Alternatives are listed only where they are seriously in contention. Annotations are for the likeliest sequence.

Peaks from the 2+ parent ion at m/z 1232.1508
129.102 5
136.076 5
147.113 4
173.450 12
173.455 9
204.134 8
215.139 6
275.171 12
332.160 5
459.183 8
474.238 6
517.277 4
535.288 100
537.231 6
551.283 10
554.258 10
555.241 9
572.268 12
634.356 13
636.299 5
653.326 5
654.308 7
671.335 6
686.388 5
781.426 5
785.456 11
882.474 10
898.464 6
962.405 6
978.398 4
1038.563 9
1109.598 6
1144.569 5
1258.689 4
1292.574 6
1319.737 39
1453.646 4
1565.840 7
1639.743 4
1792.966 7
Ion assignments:
mz,ion
147.113,y1
204.134,y2
275.171,y3
535.288,y5
634.356,y6
781.426,y7
882.474,y8
1038.563,y10
1109.598,y11
1319.737,y13
1565.840,y15
1792.966,y18
459.183,b5
572.268,b6
671.335,b7
898.464,b10
1144.569,b12
129.102,y1-H2O
554.258,b6-H2O
555.241,b6-NH3
653.326,b7-H2O
654.308,b7-NH3
215.139,internal TI
332.160,internal PYA
136.076,imm(Y)
Top candidate: GNADTIVGGIM[Oxidation]VPIAGVTFVPYAGK
Confidence: 0.99
PTMs: oxidation on M11; Molecular formula: C112H179N27O33S; Monoisotopic mass: 2462.2879 Da; Error: -0.4 ppm; Share of listed intensity explained: 75%; Cleavages seen: 14 of 24; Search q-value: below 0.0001; From protein: Porin (SMUL_3013, A0AA86DZD5); Taxon: Sulfurospirillum multivorans; Precursor neutral mass: 2462.287 Da; Order not shown by the fragments: G1-T5, G8-I10, M11-V12, P13-I14, G16-V17, P21-Y22

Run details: Species listed for the study: Sulfurospirillum multivorans and Sulfurospirillum cavolei NBRC 109482. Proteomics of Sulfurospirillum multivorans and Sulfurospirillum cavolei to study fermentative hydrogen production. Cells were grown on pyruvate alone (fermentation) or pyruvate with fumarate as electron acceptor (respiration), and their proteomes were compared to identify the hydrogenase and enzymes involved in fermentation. Recorded for this sample: material: cells; extract: crude extract, short SDS gel cleanup. The digest was prepared with trypsin. Setup: Orbitrap Fusion, HCD.